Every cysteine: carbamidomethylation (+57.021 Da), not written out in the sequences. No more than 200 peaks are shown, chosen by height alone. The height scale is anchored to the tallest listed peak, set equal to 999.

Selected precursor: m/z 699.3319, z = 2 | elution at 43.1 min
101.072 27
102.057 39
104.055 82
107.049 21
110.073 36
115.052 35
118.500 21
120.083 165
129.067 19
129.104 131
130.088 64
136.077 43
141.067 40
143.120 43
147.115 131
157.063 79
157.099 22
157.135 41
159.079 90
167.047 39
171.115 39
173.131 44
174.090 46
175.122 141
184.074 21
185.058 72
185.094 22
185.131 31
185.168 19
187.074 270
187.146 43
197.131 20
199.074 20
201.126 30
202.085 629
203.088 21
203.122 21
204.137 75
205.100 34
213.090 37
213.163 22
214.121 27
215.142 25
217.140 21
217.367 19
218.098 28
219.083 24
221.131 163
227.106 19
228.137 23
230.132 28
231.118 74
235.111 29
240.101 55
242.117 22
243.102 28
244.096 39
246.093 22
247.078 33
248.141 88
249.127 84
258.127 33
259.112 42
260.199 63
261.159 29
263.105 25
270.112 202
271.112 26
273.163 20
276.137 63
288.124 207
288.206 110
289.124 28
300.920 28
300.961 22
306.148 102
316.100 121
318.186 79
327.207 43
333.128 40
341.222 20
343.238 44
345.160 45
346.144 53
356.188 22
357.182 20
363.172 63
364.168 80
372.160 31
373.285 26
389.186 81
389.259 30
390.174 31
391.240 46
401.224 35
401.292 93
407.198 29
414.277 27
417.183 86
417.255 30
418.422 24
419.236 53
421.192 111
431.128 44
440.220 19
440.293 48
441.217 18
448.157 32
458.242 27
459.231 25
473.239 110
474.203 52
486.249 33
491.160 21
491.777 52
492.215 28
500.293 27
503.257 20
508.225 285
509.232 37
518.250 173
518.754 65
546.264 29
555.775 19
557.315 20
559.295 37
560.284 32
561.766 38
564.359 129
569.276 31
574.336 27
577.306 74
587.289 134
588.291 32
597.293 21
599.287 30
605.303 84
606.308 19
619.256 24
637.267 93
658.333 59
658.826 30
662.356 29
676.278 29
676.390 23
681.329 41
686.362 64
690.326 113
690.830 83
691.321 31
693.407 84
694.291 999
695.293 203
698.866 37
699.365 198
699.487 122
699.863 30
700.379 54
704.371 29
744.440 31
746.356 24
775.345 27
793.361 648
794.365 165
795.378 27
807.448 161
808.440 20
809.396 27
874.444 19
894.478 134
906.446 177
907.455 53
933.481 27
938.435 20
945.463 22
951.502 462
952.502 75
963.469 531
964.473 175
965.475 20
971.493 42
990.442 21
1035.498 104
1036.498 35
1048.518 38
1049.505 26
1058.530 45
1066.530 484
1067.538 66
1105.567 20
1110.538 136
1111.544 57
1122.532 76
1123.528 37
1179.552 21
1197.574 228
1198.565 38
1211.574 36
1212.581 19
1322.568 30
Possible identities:
  GETFGLVGESGCGK	99%
Matched intensity: 47%; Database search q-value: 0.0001
Fragment annotation:
| m/z | ion |
|---|---|
| 147.115 | y1 |
| 204.137 | y2 |
| 364.168 | y3 |
| 421.192 | y4 |
| 508.225 | y5 |
| 637.267 | y6 |
| 694.291 | y7 |
| 793.361 | y8 |
| 906.446 | y9 |
| 963.469 | y10 |
| 1110.538 | y11 |
| 555.775 | y11²⁺ |
| 187.074 | b2 |
| 288.124 | b3 |
| 492.215 | b5 |
| 605.303 | b6 |
| 704.371 | b7 |
| 129.104 | y1-H2O |
| 130.088 | y1-NH3 |
| 619.256 | y6-H2O |
| 676.278 | y7-H2O |
| 775.345 | y8-H2O |
| 945.463 | y10-H2O |
| 597.293 | y12-H2O²⁺ |
| 270.112 | b3-H2O |
| 417.183 | b4-H2O |
| 474.203 | b5-H2O |
| 587.289 | b6-H2O |
| 686.362 | b7-H2O |
| 159.079 | a2 |
| 577.306 | a6 |
| 690.326 | precursor-H2O²⁺ |
| 143.120 | int GL-CO |
| 157.099 | int VG |
| 171.115 | int GL |
| 185.168 | int LV-CO |
| 205.100 | int FG |
| 213.163 | int LV |
| 221.131 | int TF-CO |
| 231.118 | int TF-H2O |
| 249.127 | int TF |
| 306.148 | int TFG |
| 318.186 | int FGL |
| 327.207 | int GLVG |
| 417.255 | int FGLV |
| 419.236 | int TFGL |
| 102.057 | immonium E |
| 120.083 | immonium F |
| 289.124 | b3 M+1 |
| 509.232 | y5 M+1 |
| 588.291 | b6-H2O M+1 |
| 606.308 | b6 M+1 |
| 690.830 | precursor-H2O²⁺ M+1 |
| 695.293 | y7 M+1 |
| 794.365 | y8 M+1 |
| 907.455 | y9 M+1 |
| 964.473 | y10 M+1 |
| 965.475 | y10 M+2 |
| 1111.544 | y11 M+1 |

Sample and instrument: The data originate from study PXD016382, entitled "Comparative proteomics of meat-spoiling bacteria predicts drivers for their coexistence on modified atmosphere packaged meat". Sample conditions: material: bacterial cells; medium: meat simulation medium; time: exponential growth phase. Proteins were cut into peptides with trypsin. Peptides were fragmented with HCD and the spectra were recorded on Q Exactive HF-X.